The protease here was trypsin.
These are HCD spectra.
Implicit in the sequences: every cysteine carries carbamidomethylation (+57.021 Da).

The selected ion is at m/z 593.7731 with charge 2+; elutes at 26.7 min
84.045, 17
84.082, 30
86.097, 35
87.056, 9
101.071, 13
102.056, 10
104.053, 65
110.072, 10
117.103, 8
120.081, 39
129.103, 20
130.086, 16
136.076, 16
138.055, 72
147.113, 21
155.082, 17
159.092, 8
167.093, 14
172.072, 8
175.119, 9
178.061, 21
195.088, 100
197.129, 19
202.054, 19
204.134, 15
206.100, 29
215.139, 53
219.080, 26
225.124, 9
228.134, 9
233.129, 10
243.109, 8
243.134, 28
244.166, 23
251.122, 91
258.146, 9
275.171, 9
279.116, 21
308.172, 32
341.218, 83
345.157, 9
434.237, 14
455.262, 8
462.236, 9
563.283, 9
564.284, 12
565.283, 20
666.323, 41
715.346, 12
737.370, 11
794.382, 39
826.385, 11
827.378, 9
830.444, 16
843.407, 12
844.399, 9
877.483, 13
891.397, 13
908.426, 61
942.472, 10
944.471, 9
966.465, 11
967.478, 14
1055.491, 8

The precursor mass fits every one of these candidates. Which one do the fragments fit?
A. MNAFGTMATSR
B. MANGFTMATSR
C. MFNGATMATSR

C, which is MFNGATMATSR. b and y ions with a match: 5 for A, 5 for B and 9 for C.

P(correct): 99%
Assigned peaks:
175.119 → y1
434.237 → y4
565.283 → y5
666.323 → y6
737.370 → y7
794.382 → y8
908.426 → y9
1055.491 → y10
279.116 → b2
891.397 → y9-NH3
251.122 → a2
243.109 → int. NGA
87.056 → immonium N
104.053 → immonium M
120.081 → immonium F
Probable second peptide in the scan: ELVQEMNPPK (2+, m/z 592.80): y1 147.113, b2 243.134, y2 244.166, y3 341.218, y4 455.262, y6 715.346, y7 843.407, y8 942.472